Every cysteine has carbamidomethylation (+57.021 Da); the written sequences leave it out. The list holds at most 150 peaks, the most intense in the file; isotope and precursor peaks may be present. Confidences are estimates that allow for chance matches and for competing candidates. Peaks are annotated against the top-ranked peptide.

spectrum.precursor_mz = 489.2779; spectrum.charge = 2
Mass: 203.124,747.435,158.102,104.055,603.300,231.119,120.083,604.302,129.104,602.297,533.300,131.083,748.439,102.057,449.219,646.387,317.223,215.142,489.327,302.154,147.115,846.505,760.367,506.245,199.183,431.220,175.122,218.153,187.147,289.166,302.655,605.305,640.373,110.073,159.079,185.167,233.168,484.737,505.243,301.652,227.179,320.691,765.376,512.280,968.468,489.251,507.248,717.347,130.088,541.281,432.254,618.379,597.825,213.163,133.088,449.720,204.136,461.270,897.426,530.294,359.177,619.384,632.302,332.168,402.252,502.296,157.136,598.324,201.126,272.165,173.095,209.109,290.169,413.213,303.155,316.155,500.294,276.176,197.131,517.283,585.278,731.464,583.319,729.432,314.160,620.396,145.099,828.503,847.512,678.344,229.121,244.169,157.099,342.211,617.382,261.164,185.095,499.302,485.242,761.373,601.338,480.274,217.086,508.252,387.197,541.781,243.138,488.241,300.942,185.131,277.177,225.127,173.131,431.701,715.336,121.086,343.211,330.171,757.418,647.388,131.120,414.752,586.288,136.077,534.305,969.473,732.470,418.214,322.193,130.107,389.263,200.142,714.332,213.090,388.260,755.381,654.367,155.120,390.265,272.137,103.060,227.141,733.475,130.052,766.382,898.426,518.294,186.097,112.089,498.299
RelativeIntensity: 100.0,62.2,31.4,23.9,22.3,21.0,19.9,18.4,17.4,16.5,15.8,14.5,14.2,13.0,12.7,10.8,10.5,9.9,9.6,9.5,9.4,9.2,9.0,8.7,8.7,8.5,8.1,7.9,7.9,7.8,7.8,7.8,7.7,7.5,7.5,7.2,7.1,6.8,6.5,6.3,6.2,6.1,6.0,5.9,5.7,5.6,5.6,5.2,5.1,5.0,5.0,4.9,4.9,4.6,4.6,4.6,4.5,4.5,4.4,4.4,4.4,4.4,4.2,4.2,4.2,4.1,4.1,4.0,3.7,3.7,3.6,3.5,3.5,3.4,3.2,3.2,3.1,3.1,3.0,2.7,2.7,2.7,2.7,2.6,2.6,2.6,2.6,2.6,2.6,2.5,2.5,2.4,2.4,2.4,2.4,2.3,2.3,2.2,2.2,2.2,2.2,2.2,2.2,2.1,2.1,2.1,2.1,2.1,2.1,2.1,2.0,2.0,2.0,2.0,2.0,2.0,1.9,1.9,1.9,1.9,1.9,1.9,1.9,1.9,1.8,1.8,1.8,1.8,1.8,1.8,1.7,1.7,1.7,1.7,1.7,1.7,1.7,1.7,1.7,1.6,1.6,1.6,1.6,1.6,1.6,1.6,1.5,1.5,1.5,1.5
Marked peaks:
* 147.12 = y1 +K
* 218.15 = y2 +A
* 317.22 = y3 +V
* 432.25 = y4 +D
* 533.30 = y5 +T
* 646.39 = y6 +L
* 747.44 = y7 +T
* 846.51 = y8 +V
* 231.12 = b2 +MV
* 332.17 = b3 +T
* 129.10 = y1-18
* 130.09 = y1-17
* 200.14 = y2-18
* 201.13 = y2-17
* 414.75 = y8-18(2+)
* 314.16 = b3-18
* 203.12 = a2
* 480.27 = p-18(2+)
* 316.16 = int. TDV
* 330.17 = int. LTD
* 431.22 = int. TLTD
* 104.06 = immonium M
* 130.11 = y1-18 13C
* 534.31 = y5 13C
* 647.39 = y6 13C
* 748.44 = y7 13C
* 847.51 = y8 13C
Best candidate: MVTLTDVAK [very strong]
PTMs: none
Monoisotopic mass: 976.5263 Da
Precursor error: +15.3 ppm
Cleavages seen: 8 of 8
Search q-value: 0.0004
Neutral mass: 976.541 Da
Order not shown by the fragments: none
Probable co-eluting peptide: SALLIAHQDDINR [z=3] - b2 159.08, y1 175.12, b3 272.17, y2 289.17, y3 402.25, y4 517.28, y6 760.37, y7 897.43, y8 968.47

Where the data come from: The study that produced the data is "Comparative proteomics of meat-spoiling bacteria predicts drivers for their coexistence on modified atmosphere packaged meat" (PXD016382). Sample details: material: bacterial cells; medium: meat simulation medium; time: exponential growth phase. Protease: trypsin. Run on Q Exactive HF-X, fragmented with HCD.